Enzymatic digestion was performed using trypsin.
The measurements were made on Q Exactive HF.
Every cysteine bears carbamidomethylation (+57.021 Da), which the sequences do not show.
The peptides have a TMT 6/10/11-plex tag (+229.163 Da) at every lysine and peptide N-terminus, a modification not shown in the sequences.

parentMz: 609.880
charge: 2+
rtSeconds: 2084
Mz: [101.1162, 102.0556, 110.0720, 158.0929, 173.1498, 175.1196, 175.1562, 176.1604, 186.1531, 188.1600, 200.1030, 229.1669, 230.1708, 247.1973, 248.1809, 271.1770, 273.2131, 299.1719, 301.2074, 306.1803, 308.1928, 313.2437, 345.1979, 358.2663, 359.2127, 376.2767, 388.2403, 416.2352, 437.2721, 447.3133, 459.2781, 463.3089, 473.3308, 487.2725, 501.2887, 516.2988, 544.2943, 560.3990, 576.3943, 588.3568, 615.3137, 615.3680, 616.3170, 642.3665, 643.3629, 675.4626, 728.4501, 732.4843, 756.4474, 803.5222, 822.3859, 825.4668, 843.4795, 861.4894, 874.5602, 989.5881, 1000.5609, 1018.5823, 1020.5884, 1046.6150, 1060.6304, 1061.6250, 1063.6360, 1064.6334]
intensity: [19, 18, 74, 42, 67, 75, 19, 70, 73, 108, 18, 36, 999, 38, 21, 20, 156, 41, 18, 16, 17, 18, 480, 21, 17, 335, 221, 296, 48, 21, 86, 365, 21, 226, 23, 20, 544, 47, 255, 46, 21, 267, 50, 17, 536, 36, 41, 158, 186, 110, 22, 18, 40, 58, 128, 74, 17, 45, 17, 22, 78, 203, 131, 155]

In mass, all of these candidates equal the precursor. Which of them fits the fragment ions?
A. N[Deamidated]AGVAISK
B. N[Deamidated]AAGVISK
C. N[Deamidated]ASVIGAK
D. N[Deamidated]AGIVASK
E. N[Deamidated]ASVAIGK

N[Deamidated]AAGVISK, candidate B. Series b and y, matched ions: 10 for A, 14 for B, 7 for C, 8 for D and 6 for E.

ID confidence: secure, 99%
Peak annotations: {"cleaved tag": 230.1708, "b4": 544.2943, "b5": 643.3629, "b1": 345.1979, "y2": 463.3089, "y1": 376.2767, "b2": 416.2352, "a5": 615.3680, "y3": 576.3943, "b3": 487.2725, "a2": 388.2403, "b6": 756.4474, "y5": 732.4843, "y7": 874.5602, "y6": 803.5222, "a3": 459.2781, "a6": 728.4501, "AAGV internal": 299.1719, "b7": 843.4795, "y4": 675.4626, "y1-H2O": 358.2663, "a4": 516.2988, "AAG internal": 200.1030, "b7-H2O": 825.4668}